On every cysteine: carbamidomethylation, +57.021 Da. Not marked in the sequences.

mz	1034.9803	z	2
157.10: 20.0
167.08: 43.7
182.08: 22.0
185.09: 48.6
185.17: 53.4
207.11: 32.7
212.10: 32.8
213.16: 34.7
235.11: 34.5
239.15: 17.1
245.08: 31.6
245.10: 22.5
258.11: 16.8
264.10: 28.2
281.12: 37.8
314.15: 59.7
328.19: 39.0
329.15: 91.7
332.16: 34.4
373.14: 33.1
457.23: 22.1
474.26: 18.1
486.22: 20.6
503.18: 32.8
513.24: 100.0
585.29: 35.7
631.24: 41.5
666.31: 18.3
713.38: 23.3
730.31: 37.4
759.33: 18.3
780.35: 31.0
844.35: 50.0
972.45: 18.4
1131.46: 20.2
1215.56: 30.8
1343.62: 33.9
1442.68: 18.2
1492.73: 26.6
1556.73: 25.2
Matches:
  VLDEQKPM(ox)EEQVNPSFY (99%)
Chemical formula: C91H137N21O32S
Theoretical neutral mass: 2067.9459 Da
Precursor mass error: +0.1 ppm
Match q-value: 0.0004
Species: Caenorhabditis elegans
Neutral mass: 2067.946 Da
Order taken from the database: V1-L2, P7-E10, P14-S15
Fragment annotation:
- 182.08: y1
- 185.17: a2
- 213.16: b2
- 314.15: internal PSF-H2O
- 328.19: b3
- 329.15: y2
- 332.16: internal PSF
- 373.14: internal DEQ
- 457.23: b4
- 486.22: internal LDEQ
- 503.18: internal PM(ox)EE
- 513.24: y4
- 585.29: b5
- 631.24: internal PM(ox)EEQ
- 713.38: b6
- 730.31: internal PM(ox)EEQV
- 1215.56: b10
- 1343.62: b11
- 1442.68: b12
- 1492.73: b13-CH4SO
- 1556.73: b13

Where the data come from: The sample derives from Caenorhabditis elegans. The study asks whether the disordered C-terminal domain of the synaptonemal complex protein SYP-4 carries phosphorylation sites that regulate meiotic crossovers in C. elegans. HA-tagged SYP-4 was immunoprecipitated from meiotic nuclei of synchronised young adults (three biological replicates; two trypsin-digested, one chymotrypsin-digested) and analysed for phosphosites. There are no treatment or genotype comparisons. Sample details: strain: syp-4::ha(ie29); gfp::cosa-1(meIs8); genotype: HA-tagged SYP-4, GFP-tagged COSA-1; material: meiotic nuclei from germline; time: young adult (48 hours after L1); medium: peptone-enriched nematode growth medium with E. coli OP50; treatment: bait: anti-HA antibody (SYP-4::HA); extract: anti-HA immunoprecipitation, in-gel digestion. Digestion protease: chymotrypsin.